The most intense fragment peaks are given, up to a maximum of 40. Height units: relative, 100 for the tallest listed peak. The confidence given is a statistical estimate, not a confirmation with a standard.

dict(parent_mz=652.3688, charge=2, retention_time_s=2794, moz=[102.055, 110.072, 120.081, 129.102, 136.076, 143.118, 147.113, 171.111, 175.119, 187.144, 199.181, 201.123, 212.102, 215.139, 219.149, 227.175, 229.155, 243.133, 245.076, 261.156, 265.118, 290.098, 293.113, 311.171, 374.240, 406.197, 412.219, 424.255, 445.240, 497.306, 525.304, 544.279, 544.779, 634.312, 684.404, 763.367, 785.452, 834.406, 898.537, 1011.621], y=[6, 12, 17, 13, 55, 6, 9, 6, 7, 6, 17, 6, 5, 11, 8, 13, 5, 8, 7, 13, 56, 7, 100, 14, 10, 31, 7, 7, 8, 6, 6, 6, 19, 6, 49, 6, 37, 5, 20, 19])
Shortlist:
#1 YELLTPNVINK	99%
Monoisotopic mass: 1302.7184 Da
Bonds covered: 7 of 10
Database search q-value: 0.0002
From protein: Myosin heavy chain, non-muscle (PSYICH_LOCUS2261, A0A9P0CKH4)
Location: 737-747
Explained peaks: y1 = 147.113, y2 = 261.156, y3 = 374.240, y6 = 684.404, y7 = 785.452, y8 = 898.537, y9 = 1011.621, b2 = 293.113, b3 = 406.197, y1-H2O = 129.102, y9-H2O^2 = 497.306, a2 = 265.118, internal LT-CO = 187.144, internal LL-CO = 199.181, internal PN = 212.102, internal LT = 215.139, internal LL = 227.175, internal EL = 243.133, internal PNV = 311.171, internal TPNV = 412.219, internal PNVI = 424.255, immonium E = 102.055, immonium Y = 136.076

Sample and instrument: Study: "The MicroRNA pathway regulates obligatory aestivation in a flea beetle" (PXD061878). The sample was prepared from Psylliodes chrysocephalus. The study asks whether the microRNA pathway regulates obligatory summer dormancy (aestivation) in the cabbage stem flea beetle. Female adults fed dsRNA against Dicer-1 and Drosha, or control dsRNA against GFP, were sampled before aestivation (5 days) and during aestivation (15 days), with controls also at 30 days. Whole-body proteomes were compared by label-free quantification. Proteins were cut into peptides with trypsin. Acquired on Q Exactive with HCD.